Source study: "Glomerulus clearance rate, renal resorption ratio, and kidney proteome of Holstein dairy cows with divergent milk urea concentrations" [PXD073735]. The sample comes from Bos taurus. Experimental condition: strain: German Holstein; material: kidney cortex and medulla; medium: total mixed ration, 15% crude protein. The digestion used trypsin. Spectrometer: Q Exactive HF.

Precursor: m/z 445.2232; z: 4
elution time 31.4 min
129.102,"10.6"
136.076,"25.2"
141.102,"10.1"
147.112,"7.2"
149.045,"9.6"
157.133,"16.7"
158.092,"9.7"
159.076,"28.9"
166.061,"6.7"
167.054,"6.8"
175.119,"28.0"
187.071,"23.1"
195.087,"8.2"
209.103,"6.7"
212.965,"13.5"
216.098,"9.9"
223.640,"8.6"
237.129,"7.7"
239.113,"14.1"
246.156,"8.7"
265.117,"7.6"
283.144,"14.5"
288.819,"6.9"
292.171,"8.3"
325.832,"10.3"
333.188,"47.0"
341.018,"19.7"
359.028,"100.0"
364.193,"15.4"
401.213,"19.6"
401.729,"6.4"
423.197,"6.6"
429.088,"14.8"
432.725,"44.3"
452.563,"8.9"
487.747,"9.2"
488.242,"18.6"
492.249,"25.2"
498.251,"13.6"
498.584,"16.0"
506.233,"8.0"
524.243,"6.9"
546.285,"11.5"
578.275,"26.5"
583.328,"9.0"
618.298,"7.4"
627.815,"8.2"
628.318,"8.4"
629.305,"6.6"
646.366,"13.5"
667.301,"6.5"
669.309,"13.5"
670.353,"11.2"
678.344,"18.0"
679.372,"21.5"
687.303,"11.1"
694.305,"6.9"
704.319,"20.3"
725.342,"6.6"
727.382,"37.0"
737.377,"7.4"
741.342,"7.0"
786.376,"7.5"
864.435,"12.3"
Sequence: N(deam)AVHTYVQHGSHLSAR, 0.98
Elemental formula: C76H116N26O24 | Bonds covered: 14 of 15 | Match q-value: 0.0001 | Species: Bos taurus | Measured neutral mass: 1776.864 Da
Fragment annotation: 136.076 (imm Y); 158.092 (y1-NH3); 159.076 (a2); 175.119 (y1); 187.071 (b2); 195.087 (internal-HG); 223.640 (y4²⁺); 239.113 (internal-HT); 246.156 (y2); 265.117 (internal-TY); 288.819 (y8³⁺); 292.171 (y5²⁺); 333.188 (y3); 364.193 (y7²⁺); 423.197 (b4); 432.725 (y8²⁺); 452.563 (y12³⁺); 487.747 (y9-H2O²⁺); 488.242 (y9-NH3²⁺); 498.251 (y13³⁺); 498.584 (y13³⁺ 13C); 506.233 (b5-H2O); 524.243 (b5); 546.285 (y10²⁺); 583.328 (y5); 627.815 (y11²⁺); 628.318 (y11²⁺ 13C); 670.353 (y6); 678.344 (y12²⁺); 687.303 (b6); 727.382 (y7); 786.376 (b7); 864.435 (y8)